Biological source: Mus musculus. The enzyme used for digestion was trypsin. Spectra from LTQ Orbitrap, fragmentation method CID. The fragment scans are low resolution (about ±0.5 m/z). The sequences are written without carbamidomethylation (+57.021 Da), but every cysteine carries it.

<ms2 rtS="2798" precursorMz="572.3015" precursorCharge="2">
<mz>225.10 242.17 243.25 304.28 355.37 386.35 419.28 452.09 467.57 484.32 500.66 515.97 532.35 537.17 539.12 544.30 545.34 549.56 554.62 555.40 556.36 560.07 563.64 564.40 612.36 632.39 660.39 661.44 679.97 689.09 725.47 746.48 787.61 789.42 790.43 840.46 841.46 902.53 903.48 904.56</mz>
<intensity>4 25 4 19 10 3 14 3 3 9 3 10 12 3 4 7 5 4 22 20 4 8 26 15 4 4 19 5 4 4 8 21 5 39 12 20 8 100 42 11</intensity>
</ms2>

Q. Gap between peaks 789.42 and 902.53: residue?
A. Gap of 113.11 observed, consistent with residue mass 113.08 for leucine or isoleucine (L/I).

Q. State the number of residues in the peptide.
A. It has 9 residues.

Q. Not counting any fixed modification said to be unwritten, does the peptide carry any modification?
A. No reportable modification.

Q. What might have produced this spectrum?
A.
1. LQLEQLDER | 99%

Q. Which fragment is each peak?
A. 304.28 -> y2; 419.28 -> y3; 532.35 -> y4; 660.39 -> y5; 789.42 -> y6; 902.53 -> y7; 515.97 -> y8++; 242.17 -> b2; 355.37 -> b3; 484.32 -> b4; 612.36 -> b5; 725.47 -> b6; 840.46 -> b7; 225.10 -> b2-NH3; 563.64 -> precursor-H2O++; 661.44 -> y5 iso1; 790.43 -> y6 iso1; 841.46 -> b7 iso1; 903.48 -> y7 iso1

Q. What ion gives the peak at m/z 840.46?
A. At m/z 840.46: b7, corresponding to the first 7 residues (LQLEQLD), charge 1+.

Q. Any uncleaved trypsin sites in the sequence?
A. No, none.

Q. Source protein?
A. Nesprin-1 (Syne1, Q6ZWR6), residues 1735 to 1743.